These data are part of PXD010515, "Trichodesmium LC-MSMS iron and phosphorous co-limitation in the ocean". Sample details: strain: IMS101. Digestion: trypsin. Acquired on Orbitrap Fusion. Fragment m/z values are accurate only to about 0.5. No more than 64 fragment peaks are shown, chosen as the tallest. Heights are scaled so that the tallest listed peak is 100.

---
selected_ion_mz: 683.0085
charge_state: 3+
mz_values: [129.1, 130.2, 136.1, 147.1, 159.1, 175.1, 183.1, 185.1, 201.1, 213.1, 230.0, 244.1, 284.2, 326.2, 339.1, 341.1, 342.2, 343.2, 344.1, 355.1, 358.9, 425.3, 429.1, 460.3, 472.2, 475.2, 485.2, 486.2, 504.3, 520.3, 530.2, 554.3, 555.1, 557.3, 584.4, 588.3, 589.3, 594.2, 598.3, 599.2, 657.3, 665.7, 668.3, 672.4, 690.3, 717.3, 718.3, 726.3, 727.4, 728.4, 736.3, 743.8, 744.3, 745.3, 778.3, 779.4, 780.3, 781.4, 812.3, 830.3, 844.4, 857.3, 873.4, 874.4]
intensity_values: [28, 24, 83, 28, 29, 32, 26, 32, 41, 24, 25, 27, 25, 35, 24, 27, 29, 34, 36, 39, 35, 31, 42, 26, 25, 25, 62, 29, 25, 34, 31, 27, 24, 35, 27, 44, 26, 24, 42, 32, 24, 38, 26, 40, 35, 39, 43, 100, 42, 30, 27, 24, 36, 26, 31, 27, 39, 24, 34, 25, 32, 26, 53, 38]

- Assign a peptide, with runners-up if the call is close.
  YPDIVELNETFGAIGSGHK (prob. 0.99)

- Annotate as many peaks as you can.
  - 147.1: y1
- 284.2: y2
- 341.1: y3
- 485.2: y5
- 598.3: y6
- 726.3: y8
- 873.4: y9
- 665.7: y13++
- 780.3: y15++
- 588.3: b5
- 717.3: b6
- 830.3: b7
- 129.1: y1-H2O
- 136.1: imm. Y
- 727.4: y8 M+1
- 874.4: y9 M+1

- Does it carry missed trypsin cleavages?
  No.